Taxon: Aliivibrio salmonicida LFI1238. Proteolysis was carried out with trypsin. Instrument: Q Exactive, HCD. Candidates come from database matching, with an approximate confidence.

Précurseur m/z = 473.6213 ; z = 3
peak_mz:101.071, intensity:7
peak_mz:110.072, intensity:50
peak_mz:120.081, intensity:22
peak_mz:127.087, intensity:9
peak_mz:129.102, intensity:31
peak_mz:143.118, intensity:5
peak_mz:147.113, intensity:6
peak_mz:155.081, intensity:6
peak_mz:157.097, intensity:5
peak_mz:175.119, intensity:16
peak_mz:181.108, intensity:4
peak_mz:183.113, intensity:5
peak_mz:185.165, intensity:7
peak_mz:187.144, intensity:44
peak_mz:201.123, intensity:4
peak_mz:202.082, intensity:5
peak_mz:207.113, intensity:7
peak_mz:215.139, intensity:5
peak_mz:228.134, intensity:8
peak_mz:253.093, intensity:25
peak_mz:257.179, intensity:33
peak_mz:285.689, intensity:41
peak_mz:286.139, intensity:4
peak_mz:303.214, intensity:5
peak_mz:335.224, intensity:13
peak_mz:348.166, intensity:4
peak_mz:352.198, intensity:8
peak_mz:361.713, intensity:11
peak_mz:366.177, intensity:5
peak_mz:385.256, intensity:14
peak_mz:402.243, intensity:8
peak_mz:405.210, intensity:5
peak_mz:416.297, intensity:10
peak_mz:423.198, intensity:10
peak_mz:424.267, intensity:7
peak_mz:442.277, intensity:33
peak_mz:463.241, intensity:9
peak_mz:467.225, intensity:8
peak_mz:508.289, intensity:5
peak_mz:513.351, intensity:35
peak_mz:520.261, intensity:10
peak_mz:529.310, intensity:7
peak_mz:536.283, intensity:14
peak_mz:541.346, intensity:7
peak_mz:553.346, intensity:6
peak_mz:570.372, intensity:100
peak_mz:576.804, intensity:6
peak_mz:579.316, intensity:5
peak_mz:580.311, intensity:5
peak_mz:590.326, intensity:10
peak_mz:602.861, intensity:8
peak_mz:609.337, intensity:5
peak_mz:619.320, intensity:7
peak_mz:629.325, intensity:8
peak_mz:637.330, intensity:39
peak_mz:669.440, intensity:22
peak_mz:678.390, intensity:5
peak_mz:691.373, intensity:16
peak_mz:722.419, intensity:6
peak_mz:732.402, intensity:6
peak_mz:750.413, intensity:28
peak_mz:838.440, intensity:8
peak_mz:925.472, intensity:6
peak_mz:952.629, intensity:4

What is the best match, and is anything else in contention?
TLHDLGLVGPIRK
Est. probability: 0.99

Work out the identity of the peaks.
y5 570.372 | immonium H 110.072 | a2 187.144 | y5^2 285.689 | b6 637.330 | y4 513.351 | y4^2 257.179 | y1-H2O 129.102 | b7 750.413 | HD internal 253.093 | y6 669.440 | y6^2 335.224 | HDLG internal 423.198 | y3 416.297 | GP-CO internal 127.087 | b3 352.198 | b4 467.225 | y11^2 602.861 | y11^3 402.243 | b6-H2O 619.320 | GPIR internal 424.267 | y1 147.113 | a7 722.419 | y5-NH3 553.346 | GP internal 155.081 | b7-H2O 732.402 | LHD internal 366.177 | y2 303.214 | b5 580.311 | b2 215.139 | VG internal 157.097 | a6 609.337 | DLG internal 286.139 | y9 952.629
Probable co-eluting peptide: LNKGDTILNSFTGKTER, 4+, precursor 474.26. Ions: y1 175.119 | b2 228.134 | y3 405.210 | y5 590.326 | b6 629.325 | y6 691.373 | y7 838.440 | y8 925.472